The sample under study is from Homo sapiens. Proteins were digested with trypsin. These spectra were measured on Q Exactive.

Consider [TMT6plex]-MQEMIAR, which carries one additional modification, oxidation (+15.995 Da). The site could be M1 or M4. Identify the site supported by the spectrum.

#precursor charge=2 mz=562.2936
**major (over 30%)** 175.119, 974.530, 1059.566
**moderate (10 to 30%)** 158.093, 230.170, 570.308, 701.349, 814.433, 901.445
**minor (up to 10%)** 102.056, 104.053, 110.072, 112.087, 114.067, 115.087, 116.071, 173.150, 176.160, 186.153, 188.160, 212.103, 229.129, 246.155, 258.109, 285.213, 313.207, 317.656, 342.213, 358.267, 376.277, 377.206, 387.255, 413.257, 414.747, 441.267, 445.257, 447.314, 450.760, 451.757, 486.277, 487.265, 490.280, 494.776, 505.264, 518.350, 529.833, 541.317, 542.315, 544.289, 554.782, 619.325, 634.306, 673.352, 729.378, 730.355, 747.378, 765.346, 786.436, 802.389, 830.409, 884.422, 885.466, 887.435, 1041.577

Modification site M1, peptide [TMT6plex]-M[Oxidation]QEMIAR. Fits M1, not M4: y4 at 490.280, b3 at 634.306 and y6 at 747.378.

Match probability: 0.99
Peak assignments:
imm E	102.06
imm M	104.05
imm R-NH3	112.09
y1-NH3	158.09
y1	175.12
y2-NH3	229.13
cleaved tag	230.17
y2	246.16
y3-NH3	342.21
b1	377.21
b2-CH4SO	441.27
y4	490.28
b2	505.26
b3-CH4SO	570.31
y5	619.33
b3	634.31
b4-CH4SO	701.35
y6-H2O	729.38
y6-NH3	730.36
y6	747.38
b4	765.35
b5-CH4SO	814.43
b6-CH4SO	885.47